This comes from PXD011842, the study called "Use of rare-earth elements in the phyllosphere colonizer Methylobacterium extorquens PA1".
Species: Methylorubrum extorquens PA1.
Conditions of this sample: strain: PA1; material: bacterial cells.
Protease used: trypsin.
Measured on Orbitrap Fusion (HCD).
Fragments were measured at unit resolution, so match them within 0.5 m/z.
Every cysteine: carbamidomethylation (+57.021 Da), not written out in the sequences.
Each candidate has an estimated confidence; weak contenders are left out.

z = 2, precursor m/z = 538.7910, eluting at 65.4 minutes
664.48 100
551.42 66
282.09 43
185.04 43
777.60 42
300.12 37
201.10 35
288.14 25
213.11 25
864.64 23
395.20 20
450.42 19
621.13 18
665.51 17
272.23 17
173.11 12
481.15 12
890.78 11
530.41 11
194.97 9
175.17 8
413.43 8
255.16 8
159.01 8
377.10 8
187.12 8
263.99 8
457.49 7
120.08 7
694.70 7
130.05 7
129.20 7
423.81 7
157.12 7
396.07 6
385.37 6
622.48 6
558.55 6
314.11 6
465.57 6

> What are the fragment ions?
{"120.08": "imm(F)", "157.12": "y1-H2O", "175.17": "y1", "185.04": "a2", "213.11": "b2", "272.23": "a3", "282.09": "b3-H2O", "300.12": "b3", "385.37": "a4", "395.20": "b4-H2O", "396.07": "b4-H2O 13C", "413.43": "b4", "450.42": "y3", "551.42": "y4", "664.48": "y5", "665.51": "y5 13C", "777.60": "y6", "864.64": "y7"}

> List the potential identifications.
DPSLLTFQR
Estimated confidence: 99%
Also possible: nothing close

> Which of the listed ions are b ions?
b2, b3 and b4.

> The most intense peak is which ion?
For m/z 664.48, the assignment is y5: the last 5 residues (LTFQR), charge 1+.

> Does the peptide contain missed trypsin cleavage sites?
None present.